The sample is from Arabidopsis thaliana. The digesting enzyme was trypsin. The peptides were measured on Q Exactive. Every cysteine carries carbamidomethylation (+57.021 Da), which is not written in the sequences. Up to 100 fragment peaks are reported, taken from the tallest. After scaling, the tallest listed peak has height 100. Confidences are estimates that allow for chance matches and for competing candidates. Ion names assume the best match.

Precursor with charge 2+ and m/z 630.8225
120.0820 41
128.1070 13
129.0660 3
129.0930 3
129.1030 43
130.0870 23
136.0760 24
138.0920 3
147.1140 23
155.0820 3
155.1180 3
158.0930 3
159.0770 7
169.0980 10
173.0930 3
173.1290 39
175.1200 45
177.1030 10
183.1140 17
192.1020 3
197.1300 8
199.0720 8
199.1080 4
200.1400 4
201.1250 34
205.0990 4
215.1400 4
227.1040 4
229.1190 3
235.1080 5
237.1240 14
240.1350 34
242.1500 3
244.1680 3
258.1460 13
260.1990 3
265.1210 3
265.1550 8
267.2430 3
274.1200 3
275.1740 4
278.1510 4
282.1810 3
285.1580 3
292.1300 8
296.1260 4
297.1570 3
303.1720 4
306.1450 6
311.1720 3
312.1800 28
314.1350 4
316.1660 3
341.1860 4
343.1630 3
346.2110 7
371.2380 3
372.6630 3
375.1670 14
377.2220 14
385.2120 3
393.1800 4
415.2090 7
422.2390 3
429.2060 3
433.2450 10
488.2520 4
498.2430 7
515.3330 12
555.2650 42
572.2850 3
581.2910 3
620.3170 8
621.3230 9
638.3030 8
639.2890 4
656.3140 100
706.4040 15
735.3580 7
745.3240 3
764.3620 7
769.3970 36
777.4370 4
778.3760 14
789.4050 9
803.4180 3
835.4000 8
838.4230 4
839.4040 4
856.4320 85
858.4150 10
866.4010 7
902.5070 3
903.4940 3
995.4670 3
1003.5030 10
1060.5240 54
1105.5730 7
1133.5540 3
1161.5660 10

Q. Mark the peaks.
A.
  175.1200 y1+
  312.1800 y2+
  498.2430 y4+
  555.2650 y5+
  656.3140 y6+
  769.3970 y7+
  856.4320 y8+
  1003.5030 y9+
  1060.5240 y10+
  1161.5660 y11+
  581.2910 y11++
  201.1250 b2+
  258.1460 b3+
  158.0930 y1-NH3+
  638.3030 y6-H2O+
  639.2890 y6-NH3+
  838.4230 y8-H2O+
  839.4040 y8-NH3+
  572.2850 y11-H2O++
  183.1140 b2-H2O+
  240.1350 b3-H2O+
  173.1290 a2+
  159.0770 internal TG
  177.1030 internal GF-CO
  197.1300 internal IT-H2O
  205.0990 internal GF
  215.1400 internal IT
  235.1080 internal FS
  274.1200 internal GFS-H2O
  292.1300 internal GFS
  306.1450 internal TGF
  393.1800 internal TGFS
  120.0820 imm(F)

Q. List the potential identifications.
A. VTGFSITGGEHR
Chance of being right: 0.99